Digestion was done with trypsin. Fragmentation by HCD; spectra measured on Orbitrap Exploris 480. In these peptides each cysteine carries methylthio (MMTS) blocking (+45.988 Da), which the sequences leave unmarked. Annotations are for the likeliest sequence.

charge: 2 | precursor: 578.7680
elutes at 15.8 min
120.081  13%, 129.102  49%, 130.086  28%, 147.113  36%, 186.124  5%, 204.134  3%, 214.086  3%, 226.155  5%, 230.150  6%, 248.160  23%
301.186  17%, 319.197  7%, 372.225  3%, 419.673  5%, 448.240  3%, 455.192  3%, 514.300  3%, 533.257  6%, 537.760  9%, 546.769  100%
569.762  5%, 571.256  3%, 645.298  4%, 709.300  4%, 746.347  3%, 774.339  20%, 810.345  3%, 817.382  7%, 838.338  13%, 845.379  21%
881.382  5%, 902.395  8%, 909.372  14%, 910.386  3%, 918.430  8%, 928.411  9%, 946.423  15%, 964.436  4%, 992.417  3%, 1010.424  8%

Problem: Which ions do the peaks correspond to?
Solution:
- 120.081: immonium F
- 129.102: y1-18
- 130.086: y1-17
- 147.113: y1
- 230.150: y2-18
- 248.160: y2
- 301.186: y3-18
- 319.197: y3
- 419.673: b6^2
- 448.240: y4
- 455.192: b7^2
- 546.769: p-64^2
- 569.762: p-18^2
- 645.298: b5-64
- 709.300: b5
- 774.339: b6-64
- 810.345: a6
- 838.338: b6
- 845.379: b7-64
- 881.382: a7
- 909.372: b7
- 946.423: b8-64
- 992.417: b8-18
- 1010.424: b8

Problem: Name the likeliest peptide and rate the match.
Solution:
1. FM[Oxidation]REEEATK - high

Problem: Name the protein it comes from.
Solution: Mechanosensitive ion channel MscS domain-containing protein (AXG93_1774s1370, A0A176W1U8), residues 833 to 841.

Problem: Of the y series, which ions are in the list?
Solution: y1, y2, y3 and y4.

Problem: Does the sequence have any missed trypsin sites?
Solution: No cut occurred after R3, so the count is 1.